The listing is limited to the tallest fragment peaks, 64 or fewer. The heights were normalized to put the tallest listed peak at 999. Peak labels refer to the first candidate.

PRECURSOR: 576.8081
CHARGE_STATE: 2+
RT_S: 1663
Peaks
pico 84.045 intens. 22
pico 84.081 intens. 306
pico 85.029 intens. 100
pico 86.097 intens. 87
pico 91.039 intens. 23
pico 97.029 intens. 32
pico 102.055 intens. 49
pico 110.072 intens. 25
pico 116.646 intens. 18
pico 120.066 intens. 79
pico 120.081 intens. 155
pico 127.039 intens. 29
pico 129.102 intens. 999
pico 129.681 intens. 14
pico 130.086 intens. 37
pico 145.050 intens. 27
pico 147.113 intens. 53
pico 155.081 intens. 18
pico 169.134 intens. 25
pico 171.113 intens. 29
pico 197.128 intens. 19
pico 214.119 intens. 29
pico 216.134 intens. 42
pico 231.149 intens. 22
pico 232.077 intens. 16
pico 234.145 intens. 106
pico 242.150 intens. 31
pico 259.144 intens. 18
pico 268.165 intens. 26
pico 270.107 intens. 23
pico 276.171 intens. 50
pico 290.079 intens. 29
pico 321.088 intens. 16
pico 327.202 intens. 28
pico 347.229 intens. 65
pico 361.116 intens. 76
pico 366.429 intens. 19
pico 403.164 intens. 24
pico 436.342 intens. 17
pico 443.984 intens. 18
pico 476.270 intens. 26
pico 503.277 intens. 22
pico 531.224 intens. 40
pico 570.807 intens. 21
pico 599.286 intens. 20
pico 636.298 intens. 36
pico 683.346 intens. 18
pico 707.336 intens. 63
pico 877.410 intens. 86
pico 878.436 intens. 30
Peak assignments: [(147.113, "y1"), (234.145, "y2"), (347.229, "y3"), (476.270, "y4"), (636.298, "y5"), (707.336, "y6"), (503.277, "y9++"), (276.171, "b2"), (129.102, "y1-H2O"), (130.086, "y1-NH3"), (216.134, "y2-H2O"), (259.144, "b2-NH3"), (242.150, "internal GIA"), (361.116, "internal AC(+57.02)E"), (403.164, "internal C(+57.02)EI"), (84.045, "imm(E-H2O)"), (84.081, "imm(K-NH3)"), (86.097, "imm(L/I)"), (102.055, "imm(E)"), (120.081, "imm(F)")]
Candidates:
  FKGIAC(+57.02)EISK (0.99)
Formula: C51H85N13O15S; Calculated monoisotopic mass: 1151.6009 Da; Precursor error: +0.7 ppm; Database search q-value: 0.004; Order not fixed by the main ion series: G3-I4

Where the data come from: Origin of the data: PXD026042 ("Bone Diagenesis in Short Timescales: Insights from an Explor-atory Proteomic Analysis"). Source organism: Rattus rattus. Recorded for this sample: material: limb bone; extract: acid-insoluble guanidine hydrochloride extract. The proteins underwent trypsin digestion. The instrument in this experiment was Q Exactive HF.